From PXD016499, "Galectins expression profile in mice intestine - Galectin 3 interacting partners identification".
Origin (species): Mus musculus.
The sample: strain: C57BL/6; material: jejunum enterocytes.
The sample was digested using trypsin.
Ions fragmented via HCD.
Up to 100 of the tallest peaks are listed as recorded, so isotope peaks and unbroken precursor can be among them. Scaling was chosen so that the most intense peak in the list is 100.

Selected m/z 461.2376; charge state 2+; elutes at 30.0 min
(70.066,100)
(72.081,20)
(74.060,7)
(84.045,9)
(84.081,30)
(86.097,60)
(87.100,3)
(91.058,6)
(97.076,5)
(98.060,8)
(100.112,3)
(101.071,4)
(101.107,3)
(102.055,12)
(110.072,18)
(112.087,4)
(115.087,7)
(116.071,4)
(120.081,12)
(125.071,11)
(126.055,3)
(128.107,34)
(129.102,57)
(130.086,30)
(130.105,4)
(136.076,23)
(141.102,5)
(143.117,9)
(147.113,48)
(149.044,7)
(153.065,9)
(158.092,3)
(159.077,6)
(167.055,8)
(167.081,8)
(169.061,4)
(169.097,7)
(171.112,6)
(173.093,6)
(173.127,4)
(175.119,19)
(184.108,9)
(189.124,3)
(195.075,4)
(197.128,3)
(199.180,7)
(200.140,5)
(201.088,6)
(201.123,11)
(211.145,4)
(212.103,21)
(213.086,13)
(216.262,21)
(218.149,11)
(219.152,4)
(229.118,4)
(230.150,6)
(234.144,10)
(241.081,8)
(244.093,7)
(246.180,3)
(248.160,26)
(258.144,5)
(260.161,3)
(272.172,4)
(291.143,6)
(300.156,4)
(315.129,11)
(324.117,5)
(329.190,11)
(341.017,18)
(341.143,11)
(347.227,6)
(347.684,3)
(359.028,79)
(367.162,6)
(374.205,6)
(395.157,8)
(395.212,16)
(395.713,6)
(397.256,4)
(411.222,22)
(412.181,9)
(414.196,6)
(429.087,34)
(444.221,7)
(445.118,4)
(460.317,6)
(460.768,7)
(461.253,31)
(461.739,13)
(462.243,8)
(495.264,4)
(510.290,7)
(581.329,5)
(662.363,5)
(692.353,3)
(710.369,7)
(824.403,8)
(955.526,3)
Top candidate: PNEAVYTK
Match confidence: 99%
Share of listed intensity explained: 42%
Backbone bonds with an ion: 7 of 7
Taxon: Mus musculus
Cleavage: one end was not made by the enzyme
Fragment matches:
70.066 → imm P
129.102 → y1-H2O
147.113 → y1
84.081 → imm K-NH3
130.086 → y1-NH3
248.160 → y2
136.076 → imm Y
411.222 → y3
212.103 → b2
72.081 → imm V
102.055 → imm E
315.129 → internal NEA
341.143 → b3
184.108 → a2
84.045 → imm E-H2O
412.181 → b4
824.403 → y7
395.157 → b4-NH3
74.060 → imm T
510.290 → y4
710.369 → y6
230.150 → y2-H2O
414.196 → internal NEAV
324.117 → b3-NH3
581.329 → y5
195.075 → b2-NH3
130.105 → y1-H2O 13C
300.156 → internal EAV
101.107 → imm K
692.353 → y6-H2O